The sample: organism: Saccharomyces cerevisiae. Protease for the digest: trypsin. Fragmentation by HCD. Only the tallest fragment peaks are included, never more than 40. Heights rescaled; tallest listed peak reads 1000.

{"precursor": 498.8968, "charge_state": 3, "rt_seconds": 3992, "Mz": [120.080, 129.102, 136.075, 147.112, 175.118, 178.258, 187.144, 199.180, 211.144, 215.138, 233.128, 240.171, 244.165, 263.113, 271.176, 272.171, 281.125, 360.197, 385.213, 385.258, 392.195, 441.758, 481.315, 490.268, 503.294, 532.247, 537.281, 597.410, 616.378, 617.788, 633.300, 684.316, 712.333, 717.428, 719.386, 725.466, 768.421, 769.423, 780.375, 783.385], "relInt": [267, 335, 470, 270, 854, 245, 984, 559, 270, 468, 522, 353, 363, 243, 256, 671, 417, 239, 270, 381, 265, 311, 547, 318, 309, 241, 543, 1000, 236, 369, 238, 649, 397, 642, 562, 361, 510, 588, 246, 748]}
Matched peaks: y1 +R (175.118) | y4 +GAG (360.197) | y6 +GD (532.247) | y7 +T (633.300) | y8 +F (780.375) | y12++ (617.788) | a2 (233.128) | imm. F (120.080) | imm. Y (136.075)
Match: PYPGHYFTGDGAGR - 90%
Modified residues: none
Elemental formula: C68H91N19O20
Theoretical neutral mass: 1493.6688 Da
Precursor mass error: -0.1 ppm
Intensity explained: 20%
Backbone bonds with an ion: 6 of 13
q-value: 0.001